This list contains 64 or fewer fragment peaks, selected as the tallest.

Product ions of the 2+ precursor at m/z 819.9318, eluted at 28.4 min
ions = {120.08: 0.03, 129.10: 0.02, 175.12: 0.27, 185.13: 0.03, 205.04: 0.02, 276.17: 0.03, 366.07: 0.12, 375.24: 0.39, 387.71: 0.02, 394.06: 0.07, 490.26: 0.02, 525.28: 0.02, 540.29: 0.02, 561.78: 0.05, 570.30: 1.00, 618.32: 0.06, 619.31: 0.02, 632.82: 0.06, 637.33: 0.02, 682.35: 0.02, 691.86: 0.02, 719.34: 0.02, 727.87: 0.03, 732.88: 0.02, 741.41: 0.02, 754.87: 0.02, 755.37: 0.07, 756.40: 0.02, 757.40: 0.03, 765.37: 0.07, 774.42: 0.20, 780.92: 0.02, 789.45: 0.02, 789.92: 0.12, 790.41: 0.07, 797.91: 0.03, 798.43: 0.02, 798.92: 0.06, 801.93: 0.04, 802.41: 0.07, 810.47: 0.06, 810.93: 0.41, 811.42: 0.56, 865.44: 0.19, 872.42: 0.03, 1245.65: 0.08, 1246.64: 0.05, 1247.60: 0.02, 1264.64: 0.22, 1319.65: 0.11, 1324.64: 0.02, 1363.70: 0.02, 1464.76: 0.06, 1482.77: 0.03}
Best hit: LALSDHLDRQDVTR
Chance of being right: 0.99
Formula: C68H115N23O24
Calculated monoisotopic mass: 1637.8485 Da
Precursor mass error: +0.3 ppm
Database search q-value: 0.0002
Protein match: CRP-like cAMP-activated global transcriptional regulator (FRAAL6556, Q0RBK5)
Protein positions: 43-56
Protein's organism: Frankia alni
Order not fixed by the main ion series: L1-A2, L3-D5, L7-D8
Peak labels: {"175.12": "y1", "276.17": "y2", "375.24": "y3", "490.26": "y4", "618.32": "y5", "774.42": "y6", "570.30": "y9²⁺", "727.87": "y12²⁺", "185.13": "b2", "637.33": "b6", "865.44": "b8", "1264.64": "b11", "632.82": "b11²⁺", "1363.70": "b12", "682.35": "b12²⁺", "732.88": "b13²⁺", "757.40": "y6-NH3", "872.42": "y7-NH3", "561.78": "y9-NH3²⁺", "754.87": "y13-NH3²⁺", "1247.60": "b11-NH3", "810.93": "precursor-H2O²⁺", "811.42": "precursor-NH3²⁺"}

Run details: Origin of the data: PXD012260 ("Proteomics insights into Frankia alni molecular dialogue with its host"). Species: Frankia alni ACN14a. Experimental condition: strain: ACN14a. Digested with trypsin. The mass spectrometer used for acquisition was Q Exactive.